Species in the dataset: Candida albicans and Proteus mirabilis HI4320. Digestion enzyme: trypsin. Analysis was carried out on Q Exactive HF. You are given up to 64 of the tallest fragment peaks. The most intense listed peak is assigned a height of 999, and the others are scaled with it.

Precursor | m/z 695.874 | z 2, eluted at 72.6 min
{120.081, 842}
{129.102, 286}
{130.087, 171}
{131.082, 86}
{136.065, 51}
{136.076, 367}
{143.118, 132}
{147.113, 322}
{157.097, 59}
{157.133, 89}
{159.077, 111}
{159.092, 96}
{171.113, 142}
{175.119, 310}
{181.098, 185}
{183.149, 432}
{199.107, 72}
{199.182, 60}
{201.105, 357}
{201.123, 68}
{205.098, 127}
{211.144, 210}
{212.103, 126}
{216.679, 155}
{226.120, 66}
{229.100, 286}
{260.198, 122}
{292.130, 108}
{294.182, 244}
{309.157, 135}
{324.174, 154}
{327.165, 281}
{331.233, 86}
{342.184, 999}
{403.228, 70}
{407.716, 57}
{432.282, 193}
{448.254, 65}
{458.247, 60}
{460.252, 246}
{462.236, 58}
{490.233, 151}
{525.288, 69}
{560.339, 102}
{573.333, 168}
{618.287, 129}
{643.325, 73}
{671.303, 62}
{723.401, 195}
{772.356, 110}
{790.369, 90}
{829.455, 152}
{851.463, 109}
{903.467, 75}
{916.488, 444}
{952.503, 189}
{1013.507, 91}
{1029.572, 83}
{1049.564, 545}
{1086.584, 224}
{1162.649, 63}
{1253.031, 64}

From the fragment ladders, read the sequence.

The precursor appears at m/z 695.874 with charge 2+; its neutral mass is 1389.733 Da.

y-ion ladder, read starting at the C-terminus, from H2O plus a proton (19.018):
y1 147.113: +128.095 = K
y2 260.198: +113.085 = L/I
y3 331.233: +71.035 = A
y4 432.282: +101.049 = T
y5 560.339: +128.057 = Q
y6 723.401: +163.062 = Y
y7 851.463: +128.062 = Q
y8 952.503: +101.040 = T
y9 1049.564: +97.061 = P
y10 1162.649: +113.085 = L/I
Mass difference, last y ion to MH+: 228.09 = a mass that would fit D + L/I, or E + V, or M + P, or N + N

b series read N-terminus first; origin at a proton (1.007):
b2 229.100: +228.093 = a mass that would fit D + L/I, or E + V, or M + P, or N + N
b3 342.184: +113.084 = L/I

Result: {228.093}LPTQYQTALK, incomplete where a mass is shown. Leu and Ile weigh the same, so both are written L.

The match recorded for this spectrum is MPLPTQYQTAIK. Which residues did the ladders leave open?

MP accounts for the 228.093 gap (calc. 228.093).
Its calculated mass is 1389.733 Da, and the precursor gives 1389.733.

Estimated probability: 0.99
Fragment assignments:
m/z 147.11: y1 +K
m/z 260.20: y2 +I
m/z 331.23: y3 +A
m/z 432.28: y4 +T
m/z 560.34: y5 +Q
m/z 723.40: y6 +Y
m/z 851.46: y7 +Q
m/z 952.50: y8 +T
m/z 1049.56: y9 +P
m/z 525.29: y9++
m/z 1162.65: y10 +L
m/z 229.10: b2 +MP
m/z 342.18: b3 +L
m/z 129.10: y1-H2O
m/z 130.09: y1-NH3
m/z 324.17: b3-H2O
m/z 201.11: a2
m/z 309.16: internal-PTQ-H2O
m/z 327.17: internal-PTQ
m/z 490.23: internal-PTQY
m/z 618.29: internal-PTQYQ
m/z 136.08: Imm-Y